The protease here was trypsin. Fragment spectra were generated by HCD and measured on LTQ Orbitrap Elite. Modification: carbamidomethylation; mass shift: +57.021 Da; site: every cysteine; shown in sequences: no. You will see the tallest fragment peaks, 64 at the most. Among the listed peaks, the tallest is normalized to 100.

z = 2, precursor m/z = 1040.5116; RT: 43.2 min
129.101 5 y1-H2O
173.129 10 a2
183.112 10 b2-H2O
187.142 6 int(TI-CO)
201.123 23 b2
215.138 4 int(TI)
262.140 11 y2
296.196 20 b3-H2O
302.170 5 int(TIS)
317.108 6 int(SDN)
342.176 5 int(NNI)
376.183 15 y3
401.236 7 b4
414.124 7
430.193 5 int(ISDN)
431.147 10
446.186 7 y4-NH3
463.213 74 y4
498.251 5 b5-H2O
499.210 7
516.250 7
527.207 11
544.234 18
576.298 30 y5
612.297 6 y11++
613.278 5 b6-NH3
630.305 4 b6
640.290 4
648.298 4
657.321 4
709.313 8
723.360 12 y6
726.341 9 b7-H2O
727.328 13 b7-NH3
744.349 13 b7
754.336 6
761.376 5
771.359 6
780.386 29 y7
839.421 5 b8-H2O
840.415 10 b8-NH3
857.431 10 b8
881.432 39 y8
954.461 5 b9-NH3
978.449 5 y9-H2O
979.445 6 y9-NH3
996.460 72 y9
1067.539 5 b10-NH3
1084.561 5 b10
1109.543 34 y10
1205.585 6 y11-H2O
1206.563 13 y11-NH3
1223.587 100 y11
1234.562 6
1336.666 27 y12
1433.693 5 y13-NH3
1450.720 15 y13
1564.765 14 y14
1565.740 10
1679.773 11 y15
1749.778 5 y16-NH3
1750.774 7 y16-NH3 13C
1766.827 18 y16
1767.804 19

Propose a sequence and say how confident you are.
VTISDNNINIDTGFISNDK
Posterior probability: 99%
Could also be: none

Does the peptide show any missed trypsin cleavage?
No site was missed.